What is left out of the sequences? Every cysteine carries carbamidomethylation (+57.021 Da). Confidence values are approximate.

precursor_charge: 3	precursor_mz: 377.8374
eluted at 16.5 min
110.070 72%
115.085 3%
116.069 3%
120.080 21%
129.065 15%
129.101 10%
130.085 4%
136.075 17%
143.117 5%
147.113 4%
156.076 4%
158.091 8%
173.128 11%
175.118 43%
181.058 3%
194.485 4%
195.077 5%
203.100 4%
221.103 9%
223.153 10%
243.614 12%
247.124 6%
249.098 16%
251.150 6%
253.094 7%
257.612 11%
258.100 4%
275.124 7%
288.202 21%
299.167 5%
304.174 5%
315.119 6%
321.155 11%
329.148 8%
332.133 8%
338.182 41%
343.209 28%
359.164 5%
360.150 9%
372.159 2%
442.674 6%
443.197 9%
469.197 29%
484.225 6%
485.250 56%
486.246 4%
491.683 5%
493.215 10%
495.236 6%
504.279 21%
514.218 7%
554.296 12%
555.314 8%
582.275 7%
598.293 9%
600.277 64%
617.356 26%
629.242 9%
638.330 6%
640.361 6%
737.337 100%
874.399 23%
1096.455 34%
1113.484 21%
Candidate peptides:
#1 EQHHDFYR, 0.99
Mods: none | Molecular formula: C50H66N16O15 | Precursor mass error: +0.9 ppm | Share of listed intensity explained: 53% | Bond coverage: 6 of 7 | From protein: Heat shock protein 75 kDa, mitochondrial (Trap1, A1Z6L9) | Residues: 297-304 | Taxon: Drosophila melanogaster | Residues whose order the peaks leave open: E1-Q2
Fragment annotation:
mz,ion
110.070,imm H
120.080,imm F
136.075,imm Y
158.091,y1-NH3
175.118,y1
253.094,internal-HD
257.612,b4-H2O 2+
258.100,b4-NH3 2+
275.124,internal-HH
321.155,y2-NH3
338.182,y2
372.159,parent-NH3 3+
485.250,y3
493.215,y7-NH3 2+
514.218,b4-H2O
600.277,y4
629.242,b5-H2O
737.337,y5
874.399,y6

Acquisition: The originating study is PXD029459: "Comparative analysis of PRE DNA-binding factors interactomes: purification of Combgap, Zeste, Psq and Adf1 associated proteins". The origin of the sample is Drosophila melanogaster. Conditions of this sample: strain: S2 cells; material: nuclear extract; extract: immunoprecipitation eluate. Protein digestion was performed with trypsin. Spectra from Orbitrap Fusion Lumos.